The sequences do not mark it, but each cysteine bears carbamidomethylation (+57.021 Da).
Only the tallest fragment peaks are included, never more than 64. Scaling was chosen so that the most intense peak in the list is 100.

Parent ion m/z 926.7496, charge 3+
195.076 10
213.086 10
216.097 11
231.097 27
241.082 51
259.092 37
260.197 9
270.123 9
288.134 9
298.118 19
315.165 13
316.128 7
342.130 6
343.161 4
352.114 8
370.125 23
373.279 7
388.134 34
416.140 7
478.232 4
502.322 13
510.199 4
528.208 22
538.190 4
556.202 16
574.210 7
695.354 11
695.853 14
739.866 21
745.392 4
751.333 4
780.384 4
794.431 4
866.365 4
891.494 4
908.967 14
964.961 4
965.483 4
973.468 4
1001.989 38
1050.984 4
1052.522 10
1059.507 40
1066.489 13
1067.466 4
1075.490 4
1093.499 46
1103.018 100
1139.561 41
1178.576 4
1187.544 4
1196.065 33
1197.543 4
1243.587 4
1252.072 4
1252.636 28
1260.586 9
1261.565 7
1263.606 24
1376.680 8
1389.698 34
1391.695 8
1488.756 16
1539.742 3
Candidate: EEEWSDGENDVVHLSSSNFDELIK (0.99)
Modifications: none
Theoretical neutral mass: 2777.2304 Da
Error: -1.2 ppm
Cleavages seen: 17 of 23
Protein: Thioredoxin domain-containing protein (NEZAVI_LOCUS10887, A0A9P0HHR0)
Position in protein: 261-284
Taxon: Nezara viridula
Precursor neutral mass: 2777.227 Da
Peak identities: 260.197 y2, 373.279 y3, 502.322 y4, 965.483 y8, 1052.522 y9, 1139.561 y10, 1252.636 y11, 1389.698 y12, 695.354 y12^2+, 1488.756 y13, 794.431 y14^2+, 908.967 y16^2+, 973.468 y17^2+, 1001.989 y18^2+, 1059.507 y19^2+, 1103.018 y20^2+, 1196.065 y21^2+, 1260.586 y22^2+, 259.092 b2, 388.134 b3, 574.210 b4, 964.961 y17-NH3^2+, 1050.984 y19-NH3^2+, 1187.544 y21-NH3^2+, 1252.072 y22-NH3^2+, 241.082 b2-H2O, 370.125 b3-H2O, 556.202 b4-H2O, 231.097 a2, 288.134 EW-CO internal, 298.118 EW-H2O internal, 316.128 EW internal, 416.140 DGEN internal, 695.853 y12^2+ isotope
Probably co-isolated: SQVYIGLPGCLQEFDK, 2+, precursor 927.46. Ions: 216.097 b2, 315.165 b3, 478.232 b4, 1093.499 y9, 1263.606 y11, 1376.680 y12, 1539.742 y13

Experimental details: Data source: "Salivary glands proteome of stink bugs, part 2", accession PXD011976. Organism(s): Nezara viridula. Experimental condition: material: salivary glands; sex and stage: mature female; extract: soluble protein extract, trypsin digest. Protease used: trypsin. The measurements were made on Q Exactive Plus.